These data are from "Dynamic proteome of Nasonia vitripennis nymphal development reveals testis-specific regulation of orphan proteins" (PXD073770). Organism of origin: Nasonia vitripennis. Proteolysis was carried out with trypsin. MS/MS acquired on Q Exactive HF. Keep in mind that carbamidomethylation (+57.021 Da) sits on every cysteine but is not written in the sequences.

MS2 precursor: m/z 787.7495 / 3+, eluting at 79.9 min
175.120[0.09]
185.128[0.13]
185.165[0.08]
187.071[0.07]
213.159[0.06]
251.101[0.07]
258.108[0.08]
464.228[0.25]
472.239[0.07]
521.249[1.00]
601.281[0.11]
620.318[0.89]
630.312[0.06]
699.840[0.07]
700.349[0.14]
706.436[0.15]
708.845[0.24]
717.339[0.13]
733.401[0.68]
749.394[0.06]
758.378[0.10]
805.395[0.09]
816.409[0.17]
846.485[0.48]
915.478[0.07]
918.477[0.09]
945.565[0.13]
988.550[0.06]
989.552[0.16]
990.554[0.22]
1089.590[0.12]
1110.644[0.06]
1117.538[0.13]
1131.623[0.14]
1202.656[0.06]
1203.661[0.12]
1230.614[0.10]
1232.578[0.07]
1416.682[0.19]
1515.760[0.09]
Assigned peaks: {"y1": 175.120, "b2": 185.128, "internal VL-CO": 185.165, "internal DA": 187.071, "internal VL": 213.159, "y4": 464.228, "b5": 472.239, "y5": 521.249, "b6": 601.281, "y6": 620.318, "b14-H2O^2": 699.840, "b7": 700.349, "b14^2": 708.845, "y7": 733.401, "b15^2": 758.378, "y8": 846.485, "b9": 915.478, "b11": 1117.538, "y11": 1131.623, "b12": 1230.614, "b14": 1416.682, "b15": 1515.760}
Suggested sequence: ALTDAEVSKSDIGEVLLVGGMTR
Match probability: 99%
Matched intensity: 73%
From protein: Heat shock 70 kDa protein cognate 5 (A0A7M7LL53)
Species: Nasonia vitripennis
Measured neutral mass: 2360.227 Da
Order taken from the database: A1-L2, T3-A5, S8-K9, S10-D11, G13-E14, G20-T22